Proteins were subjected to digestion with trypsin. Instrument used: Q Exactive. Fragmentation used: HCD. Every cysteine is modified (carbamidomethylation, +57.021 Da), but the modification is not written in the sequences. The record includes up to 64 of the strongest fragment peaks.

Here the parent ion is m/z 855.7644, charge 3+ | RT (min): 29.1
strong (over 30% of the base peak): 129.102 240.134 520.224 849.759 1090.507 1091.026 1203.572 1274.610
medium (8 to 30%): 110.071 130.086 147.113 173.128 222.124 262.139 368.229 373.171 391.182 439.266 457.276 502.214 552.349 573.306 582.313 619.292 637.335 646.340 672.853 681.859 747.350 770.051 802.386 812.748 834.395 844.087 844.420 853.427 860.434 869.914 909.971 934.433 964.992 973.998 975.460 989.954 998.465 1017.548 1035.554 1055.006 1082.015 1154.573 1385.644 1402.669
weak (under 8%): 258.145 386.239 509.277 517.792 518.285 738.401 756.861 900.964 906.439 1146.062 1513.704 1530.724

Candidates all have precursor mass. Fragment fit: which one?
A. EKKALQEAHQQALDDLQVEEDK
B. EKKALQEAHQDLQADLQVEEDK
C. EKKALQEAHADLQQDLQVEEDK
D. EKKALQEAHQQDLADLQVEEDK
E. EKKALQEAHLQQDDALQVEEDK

A = EKKALQEAHQQALDDLQVEEDK. Matching b and y ions: 30 for A, 26 for B, 24 for C, 28 for D and 23 for E.

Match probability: 0.99
Labelled peaks:
mz,ion
110.071,imm(H)
129.102,y1-H2O+
130.086,y1-NH3+
147.113,y1+
240.134,b2-H2O+
258.145,b2+
262.139,y2+
368.229,b3-H2O+
373.171,y3-H2O+
386.239,b3+
391.182,y3+
439.266,b4-H2O+
457.276,b4+
502.214,y4-H2O+
509.277,b9-H2O++
518.285,b9++
520.224,y4+
552.349,b5-H2O+
573.306,b10-H2O++
582.313,b10++
619.292,y5+
637.335,b11-H2O++
646.340,b11++
672.853,b12-H2O++
681.859,b12++
738.401,b13++
747.350,y6+
756.861,y13-H2O++
770.051,y20+++
812.748,y21+++
834.395,y14++
844.420,b15-H2O++
849.759,parent-H2O+++
853.427,b15++
860.434,y7+
869.914,y15++
900.964,b16-H2O++
909.971,b16++
934.433,y16++
964.992,b17-H2O++
973.998,b17++
975.460,y8+
989.954,y17-NH3++
998.465,y17++
1017.548,b9-H2O+
1035.554,b9+
1055.006,y18++
1082.015,y19-NH3++
1146.062,y20-NH3++
1154.573,y20++
1203.572,y10+
1274.610,y11+
1385.644,y12-NH3+
1402.669,y12+
1513.704,y13-NH3+
1530.724,y13+